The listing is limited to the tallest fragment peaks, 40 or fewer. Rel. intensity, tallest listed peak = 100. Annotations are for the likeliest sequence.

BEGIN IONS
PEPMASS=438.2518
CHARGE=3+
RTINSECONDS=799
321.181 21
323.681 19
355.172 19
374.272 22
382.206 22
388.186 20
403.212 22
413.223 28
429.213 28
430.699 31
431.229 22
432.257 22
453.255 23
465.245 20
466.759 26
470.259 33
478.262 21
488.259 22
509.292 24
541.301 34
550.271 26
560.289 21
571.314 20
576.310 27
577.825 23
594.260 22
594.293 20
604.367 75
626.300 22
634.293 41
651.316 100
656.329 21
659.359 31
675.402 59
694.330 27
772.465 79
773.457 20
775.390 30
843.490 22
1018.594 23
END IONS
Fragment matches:
374.272: y3 +VKK
604.367: y5 +TE
675.402: y6 +A
772.465: y7 +P
843.490: y8 +A
470.259: b5
541.301: b6 +A
432.257: parent-H2O³⁺
Possible sequences: {"APVTTAPATEVKK": "strong, 90%"}
Theoretical neutral mass: 1311.7398 Da
Precursor error: -4.8 ppm
Matched intensity: 29%
Residues whose order the peaks leave open: A1-T5, T9-E10, V11-K13

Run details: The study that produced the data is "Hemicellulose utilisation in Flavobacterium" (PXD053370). Species sampled: Flavobacterium sp. F52. Experimental condition: strain: DSM2064 (UW101); material: whole cells; medium: minimal A medium with glucose. Proteins were cut into peptides with trypsin. The mass spectrometer used for acquisition was Orbitrap Fusion.